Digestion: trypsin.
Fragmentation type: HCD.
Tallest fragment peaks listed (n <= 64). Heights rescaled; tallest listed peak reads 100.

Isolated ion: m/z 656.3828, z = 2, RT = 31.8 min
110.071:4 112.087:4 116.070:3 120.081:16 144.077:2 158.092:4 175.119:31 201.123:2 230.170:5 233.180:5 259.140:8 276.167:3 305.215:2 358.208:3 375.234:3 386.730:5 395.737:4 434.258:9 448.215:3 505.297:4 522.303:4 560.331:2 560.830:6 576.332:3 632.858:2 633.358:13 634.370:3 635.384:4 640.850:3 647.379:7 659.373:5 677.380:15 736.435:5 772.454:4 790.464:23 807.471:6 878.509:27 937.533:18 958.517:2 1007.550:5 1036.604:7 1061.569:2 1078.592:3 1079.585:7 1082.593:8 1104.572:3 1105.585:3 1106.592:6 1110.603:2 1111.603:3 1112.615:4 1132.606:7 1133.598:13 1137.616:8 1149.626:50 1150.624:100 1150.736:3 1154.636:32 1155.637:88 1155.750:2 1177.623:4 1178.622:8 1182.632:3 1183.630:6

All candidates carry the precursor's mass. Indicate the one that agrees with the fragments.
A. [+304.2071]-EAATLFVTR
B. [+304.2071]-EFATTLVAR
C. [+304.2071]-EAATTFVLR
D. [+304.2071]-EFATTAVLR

Option: A; peptide: [+304.2071]-EAATLFVTR.

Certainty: secure
Interpreted peaks: 175.12 = y1 | 878.51 = y8 | 790.46 = b5 | 937.53 = b6 | 120.08 = immonium F | 677.38 = b4 | 434.26 = b1 | 259.14 = y2-17 | 1036.60 = b7 | 647.38 = precursor-18^2 | 807.47 = y7 | 659.37 = b4-18 | 736.44 = y6 | 112.09 = immonium R-17 | 772.45 = b5-18 | 635.38 = y5 | 158.09 = y1-17 | 505.30 = b2 | 522.30 = y4 | 576.33 = b3 | 358.21 = y3-17 | 276.17 = y2 | 375.23 = y3 | 305.22 = tag ion